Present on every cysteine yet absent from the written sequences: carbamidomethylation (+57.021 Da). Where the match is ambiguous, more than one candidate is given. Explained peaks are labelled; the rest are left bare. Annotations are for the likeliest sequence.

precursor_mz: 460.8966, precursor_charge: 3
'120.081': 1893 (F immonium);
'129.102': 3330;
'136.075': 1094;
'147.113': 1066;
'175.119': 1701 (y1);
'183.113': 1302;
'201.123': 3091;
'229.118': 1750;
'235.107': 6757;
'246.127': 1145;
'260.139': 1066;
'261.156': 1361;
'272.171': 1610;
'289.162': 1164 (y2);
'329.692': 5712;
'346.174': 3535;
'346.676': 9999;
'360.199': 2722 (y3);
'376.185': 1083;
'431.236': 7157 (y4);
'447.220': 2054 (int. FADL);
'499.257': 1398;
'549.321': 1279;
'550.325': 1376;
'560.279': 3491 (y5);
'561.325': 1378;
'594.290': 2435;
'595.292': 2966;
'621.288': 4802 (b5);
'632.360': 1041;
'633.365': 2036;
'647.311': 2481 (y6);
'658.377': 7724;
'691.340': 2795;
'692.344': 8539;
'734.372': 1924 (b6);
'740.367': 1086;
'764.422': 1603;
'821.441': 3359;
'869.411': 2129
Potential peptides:
  SK[Lactyl]FADLSEAANR (uncertain, 45%)
Observed mass: 1379.668 Da

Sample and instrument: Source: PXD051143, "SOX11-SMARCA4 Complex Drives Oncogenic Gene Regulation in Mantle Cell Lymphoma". The sample was prepared from Homo sapiens. The sample: strain: JVM2; material: nuclear protein extract; genotype: BioID2 only (control); treatment: doxycycline 0.1 ug/mL and biotin 50 uM; time: 24 h; extract: streptavidin pull-down of biotinylated proteins. Enzyme: trypsin. Run on Orbitrap Fusion Lumos, fragmented with HCD.